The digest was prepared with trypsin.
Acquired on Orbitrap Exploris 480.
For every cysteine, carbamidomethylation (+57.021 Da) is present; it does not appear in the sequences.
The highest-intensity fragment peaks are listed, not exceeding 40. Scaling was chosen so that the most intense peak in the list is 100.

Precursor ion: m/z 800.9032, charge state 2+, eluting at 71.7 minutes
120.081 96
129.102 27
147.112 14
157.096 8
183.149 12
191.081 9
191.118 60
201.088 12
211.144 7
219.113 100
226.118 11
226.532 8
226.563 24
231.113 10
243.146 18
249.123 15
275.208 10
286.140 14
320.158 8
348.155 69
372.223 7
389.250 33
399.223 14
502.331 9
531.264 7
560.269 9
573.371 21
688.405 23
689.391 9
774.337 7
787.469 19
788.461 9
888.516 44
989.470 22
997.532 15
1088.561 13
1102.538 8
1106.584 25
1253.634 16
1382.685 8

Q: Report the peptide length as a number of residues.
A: 13 residues in total.

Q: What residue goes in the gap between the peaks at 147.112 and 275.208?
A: That is a gap of 128.096, so it matches lysine (K) (residue mass 128.095).

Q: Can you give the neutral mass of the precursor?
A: The calculation (m/z − 1.00728) × 2 returns 1599.792 Da.

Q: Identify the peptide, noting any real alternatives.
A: FAEFW[+31.9898]TVDAINKK
How sure: 0.90
Other possibilities: none found

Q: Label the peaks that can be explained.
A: {"120.081": "imm F", "129.102": "y1-H2O", "147.112": "y1", "191.118": "a2", "201.088": "AE internal", "219.113": "b2", "243.146": "NK internal", "275.208": "y2", "286.140": "VDA internal", "320.158": "a3", "348.155": "b3", "372.223": "y3-NH3", "389.250": "y3", "399.223": "VDAI internal", "502.331": "y4", "573.371": "y5", "688.405": "y6", "787.469": "y7", "888.516": "y8", "1088.561": "y9-H2O", "1106.584": "y9", "1253.634": "y10", "1382.685": "y11"}